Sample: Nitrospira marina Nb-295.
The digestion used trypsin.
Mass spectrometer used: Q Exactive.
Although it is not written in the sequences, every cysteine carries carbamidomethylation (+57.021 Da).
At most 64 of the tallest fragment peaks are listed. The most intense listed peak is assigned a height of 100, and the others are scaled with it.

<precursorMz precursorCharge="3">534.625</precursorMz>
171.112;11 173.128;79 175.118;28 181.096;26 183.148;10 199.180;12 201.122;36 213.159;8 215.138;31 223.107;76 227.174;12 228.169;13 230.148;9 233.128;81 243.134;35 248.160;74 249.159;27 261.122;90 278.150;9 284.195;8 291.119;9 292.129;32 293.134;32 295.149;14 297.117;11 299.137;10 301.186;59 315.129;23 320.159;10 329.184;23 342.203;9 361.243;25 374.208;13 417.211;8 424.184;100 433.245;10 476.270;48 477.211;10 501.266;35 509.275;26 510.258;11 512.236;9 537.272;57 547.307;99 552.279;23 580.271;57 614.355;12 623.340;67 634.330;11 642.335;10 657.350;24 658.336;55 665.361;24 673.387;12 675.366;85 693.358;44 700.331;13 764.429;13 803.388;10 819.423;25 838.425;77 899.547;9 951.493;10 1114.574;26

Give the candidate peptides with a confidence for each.
* VKPYYLYQADLTK	0.99

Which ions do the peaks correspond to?
- 228.169: b2
- 230.148: y2-H2O
- 248.160: y2
- 315.129: internal QAD
- 329.184: y6-H2O^2+
- 361.243: y3
- 374.208: b6-NH3^2+
- 424.184: internal PYY
- 476.270: y4
- 537.272: internal PYYL
- 547.307: y5
- 552.279: internal KPYY
- 657.350: y6-H2O
- 658.336: y6-NH3
- 675.366: y6
- 700.331: internal PYYLY
- 764.429: b6
- 838.425: y7
- 1114.574: y9

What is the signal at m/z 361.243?
m/z 361.243 corresponds to y3, i.e. the last 3 residues (LTK), charge 1+.

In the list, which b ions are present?
b2 and b6.

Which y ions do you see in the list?
y2, y3, y4, y5, y6, y7 and y9.